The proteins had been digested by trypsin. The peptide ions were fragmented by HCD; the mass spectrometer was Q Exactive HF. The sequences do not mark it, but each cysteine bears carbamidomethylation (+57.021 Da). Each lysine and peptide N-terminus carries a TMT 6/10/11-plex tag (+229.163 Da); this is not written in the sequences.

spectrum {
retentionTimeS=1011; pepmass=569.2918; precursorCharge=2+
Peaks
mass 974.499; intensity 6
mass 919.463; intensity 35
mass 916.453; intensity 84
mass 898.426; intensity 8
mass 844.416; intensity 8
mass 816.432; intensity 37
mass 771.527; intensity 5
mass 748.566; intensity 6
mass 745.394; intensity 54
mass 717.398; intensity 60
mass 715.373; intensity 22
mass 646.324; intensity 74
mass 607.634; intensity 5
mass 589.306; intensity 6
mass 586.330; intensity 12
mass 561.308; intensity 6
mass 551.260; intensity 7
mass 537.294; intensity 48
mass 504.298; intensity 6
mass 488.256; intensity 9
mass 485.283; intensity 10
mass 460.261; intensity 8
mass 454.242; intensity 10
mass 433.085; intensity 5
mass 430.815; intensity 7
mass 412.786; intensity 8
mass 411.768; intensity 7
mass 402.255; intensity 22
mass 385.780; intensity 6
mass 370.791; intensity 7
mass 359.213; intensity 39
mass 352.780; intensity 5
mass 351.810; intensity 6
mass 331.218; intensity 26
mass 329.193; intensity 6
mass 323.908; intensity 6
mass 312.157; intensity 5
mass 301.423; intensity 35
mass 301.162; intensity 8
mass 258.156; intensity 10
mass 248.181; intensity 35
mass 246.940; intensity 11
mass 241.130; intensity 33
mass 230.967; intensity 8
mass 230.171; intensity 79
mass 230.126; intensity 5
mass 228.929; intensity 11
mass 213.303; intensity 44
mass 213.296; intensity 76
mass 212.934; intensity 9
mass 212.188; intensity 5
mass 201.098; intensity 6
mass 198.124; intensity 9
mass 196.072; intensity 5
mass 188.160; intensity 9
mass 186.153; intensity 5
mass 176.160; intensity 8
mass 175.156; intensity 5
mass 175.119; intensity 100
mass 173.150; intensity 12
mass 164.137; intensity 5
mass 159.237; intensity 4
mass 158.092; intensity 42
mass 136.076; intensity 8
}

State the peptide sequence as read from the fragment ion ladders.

Since the precursor at m/z 569.2918 has charge 2+, its neutral mass is 1136.569 Da.

b ladder (N-terminus first), start = proton (1.007):
b1 359.213: +358.206 = E with the terminal +229.16
b2 488.256: +129.043 = E
b3 589.306: +101.050 = T
b4 646.324: +57.018 = G
b5 745.394: +99.070 = V
b6 816.432: +71.038 = A
From the final b ion to the full peptide (MH+, water subtracted): 303.13 = possibly M(+15.99) + R

Result: EETGVA<gap 303.13>, incomplete where a mass is shown.

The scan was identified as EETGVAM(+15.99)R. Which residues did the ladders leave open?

303.13: M(+15.99)R, 303.137 by calculation
Its calculated mass is 1136.570 Da, and the precursor gives 1136.569.

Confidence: near certain
Annotated peaks: 175.119: y1, 359.213: b1, 488.256: b2, 589.306: b3, 646.324: b4, 745.394: b5, 816.432: b6, 158.092: y1-NH3, 258.156: y2-CH4SO, 329.193: y3-CH4SO, 485.283: y5-CH4SO, 586.330: y6-CH4SO, 715.373: y7-CH4SO, 331.218: a1, 460.261: a2, 561.308: a3, 717.398: a5, 537.294: prec-CH4SO²⁺, 230.171: cleaved tag